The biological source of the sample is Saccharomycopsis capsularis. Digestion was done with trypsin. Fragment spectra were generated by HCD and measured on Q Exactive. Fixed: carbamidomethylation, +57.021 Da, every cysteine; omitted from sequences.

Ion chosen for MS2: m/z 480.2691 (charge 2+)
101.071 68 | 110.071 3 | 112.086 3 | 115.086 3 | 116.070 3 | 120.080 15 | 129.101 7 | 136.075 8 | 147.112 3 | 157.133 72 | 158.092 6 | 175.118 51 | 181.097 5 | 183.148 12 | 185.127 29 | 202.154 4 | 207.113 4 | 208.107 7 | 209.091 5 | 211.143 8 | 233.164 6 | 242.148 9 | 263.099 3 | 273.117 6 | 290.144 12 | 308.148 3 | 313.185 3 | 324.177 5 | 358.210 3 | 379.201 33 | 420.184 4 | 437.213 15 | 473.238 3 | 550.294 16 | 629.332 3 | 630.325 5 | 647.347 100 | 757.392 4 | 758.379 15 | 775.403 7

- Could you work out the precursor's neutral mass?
  With 1.00728 as the proton mass, (m/z − 1.00728) × 2 = 958.524 Da.

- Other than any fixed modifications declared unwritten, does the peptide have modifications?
  No reportable modification.

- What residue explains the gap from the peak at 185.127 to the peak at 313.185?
  Delta = 128.058; match: glutamine (Q) (residue mass 128.059).

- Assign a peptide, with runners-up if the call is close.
  ALQPLFDR
Confidence: 99%

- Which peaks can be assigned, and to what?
  y1 = 175.118, y2 = 290.144, y3 = 437.213, y4 = 550.294, y5 = 647.347, y5(2+) = 324.177, y6 = 775.403, b2 = 185.127, b3 = 313.185, y1-17 = 158.092, y2-17 = 273.117, y3-17 = 420.184, y5-18 = 629.332, y5-17 = 630.325, y6-18 = 757.392, y6-17 = 758.379, y6-18(2+) = 379.201, a2 = 157.133, PL-28 internal = 183.148, PL internal = 211.143, LQ internal = 242.148, FD internal = 263.099, PLF internal = 358.210, PLFD internal = 473.238, imm. Q = 101.071, imm. R-17 = 112.086, imm. F = 120.080